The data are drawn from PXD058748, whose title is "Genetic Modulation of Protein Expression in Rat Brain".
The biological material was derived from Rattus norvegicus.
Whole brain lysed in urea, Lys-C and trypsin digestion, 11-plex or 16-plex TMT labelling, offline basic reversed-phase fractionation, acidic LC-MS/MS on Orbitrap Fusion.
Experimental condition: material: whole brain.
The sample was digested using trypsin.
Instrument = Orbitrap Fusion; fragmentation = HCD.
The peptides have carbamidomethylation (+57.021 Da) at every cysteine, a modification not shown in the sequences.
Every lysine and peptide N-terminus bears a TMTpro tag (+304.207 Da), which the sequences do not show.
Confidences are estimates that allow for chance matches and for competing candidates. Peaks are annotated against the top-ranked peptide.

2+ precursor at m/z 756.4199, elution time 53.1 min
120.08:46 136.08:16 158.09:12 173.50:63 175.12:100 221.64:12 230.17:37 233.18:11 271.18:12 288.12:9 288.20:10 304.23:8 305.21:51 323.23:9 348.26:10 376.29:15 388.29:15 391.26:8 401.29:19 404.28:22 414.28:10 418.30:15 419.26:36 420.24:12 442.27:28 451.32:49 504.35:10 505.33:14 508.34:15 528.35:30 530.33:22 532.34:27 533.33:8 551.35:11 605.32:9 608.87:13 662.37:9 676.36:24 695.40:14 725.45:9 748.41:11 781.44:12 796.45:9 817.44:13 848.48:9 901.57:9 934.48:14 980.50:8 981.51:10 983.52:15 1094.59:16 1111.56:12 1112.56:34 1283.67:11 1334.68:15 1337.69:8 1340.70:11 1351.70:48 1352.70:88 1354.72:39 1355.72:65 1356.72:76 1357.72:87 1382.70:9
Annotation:
136.08: imm(Y)
158.09: y1-NH3
175.12: y1
271.18: y2-NH3
288.12: int(TGE)
288.20: y2
305.21: cleaved tag
391.26: a1
401.29: y3
419.26: b1
504.35: a2
530.33: y4
532.34: b2
695.40: b3
796.45: b4
817.44: y7
980.50: y8
1111.56: b7
Ranked matches:
* NIYTGEEILR, 99%
PTMs: only the fixed ones | Monoisotopic mass: 1510.8316 Da | Precursor mass error: -4.2 ppm | Bond coverage: 8 of 9 | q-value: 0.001 | Protein: Vascular endothelial growth factor receptor 1 (Flt1, P53767) | Position in protein: 640-649 | Taxon: Rattus norvegicus | Residues whose order the peaks leave open: G5-E6